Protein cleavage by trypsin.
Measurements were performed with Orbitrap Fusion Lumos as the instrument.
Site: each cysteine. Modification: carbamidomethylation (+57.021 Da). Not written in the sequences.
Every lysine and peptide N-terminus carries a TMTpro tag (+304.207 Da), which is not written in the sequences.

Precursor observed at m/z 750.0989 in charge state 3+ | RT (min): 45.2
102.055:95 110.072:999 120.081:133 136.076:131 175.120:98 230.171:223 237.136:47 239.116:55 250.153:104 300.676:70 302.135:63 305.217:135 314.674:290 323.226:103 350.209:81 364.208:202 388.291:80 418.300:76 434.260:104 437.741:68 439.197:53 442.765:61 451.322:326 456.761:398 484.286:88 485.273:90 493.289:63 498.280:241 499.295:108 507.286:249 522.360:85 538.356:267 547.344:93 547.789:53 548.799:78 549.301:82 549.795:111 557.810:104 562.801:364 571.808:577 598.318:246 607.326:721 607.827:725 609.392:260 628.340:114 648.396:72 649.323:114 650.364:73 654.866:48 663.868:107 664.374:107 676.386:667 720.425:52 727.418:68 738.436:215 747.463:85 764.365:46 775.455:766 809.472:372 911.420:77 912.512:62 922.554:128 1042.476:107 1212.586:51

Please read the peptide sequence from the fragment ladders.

Since the precursor at m/z 750.0989 has charge 3+, its neutral mass is 2247.275 Da.

y series, read from the C-terminus, starting from water plus a proton (19.018):
y1 451.322: +432.304 = K(+304.21)
y2 538.356: +87.034 = S
y3 609.392: +71.036 = A
y4 738.436: +129.044 = E
y5 809.472: +71.036 = A
y6 922.554: +113.082 = L/I
MH+ - last y ion: 1325.73 = a gap (residues unknown)

b series (read from the N-terminus; start 1.007, a proton):
b1 434.260: +433.253 = E with the terminal +304.21
b2 547.344: +113.084 = L/I
b3 676.386: +129.042 = E
b4 775.455: +99.069 = V
b5 912.512: +137.057 = H

Across the two ladders, b 912.512 to the complement of y 922.554: 414.22 = a gap (residues unknown)

Together the steps give ELEVH[414.22 Da]LAEASK, with each open stretch written as its mass. I and L are not distinguished.

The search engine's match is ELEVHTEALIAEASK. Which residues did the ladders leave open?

414.22 Da is TEAL, whose residues add up to 414.211.
Peptide mass: 2247.261 Da (calculated).

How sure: 0.99
Labelled peaks: H immonium (110.072), b4 (775.455), b8^2 isotope (607.827), b8^2 (607.326), b3 (676.386), b7^2 (571.808), b5^2 (456.761), y5 (809.472), b7-18^2 (562.801), y1 (451.322), y2 (538.356), y3 (609.392), b6^2 (507.286), b8-18^2 (598.318), b6-18^2 (498.280), y4 (738.436), cleaved tag (305.217), y6 (922.554), b9^2 (663.868), b9^2 isotope (664.374), b1 (434.260), E immonium (102.055), b2 (547.344), a4 (747.463), a3 (648.396), internal-TEA (302.135), b5 (912.512), internal-HT (239.116), internal-HTEA (439.197), y4-18 (720.425), b9-18^2 (654.866), internal-VH (237.136)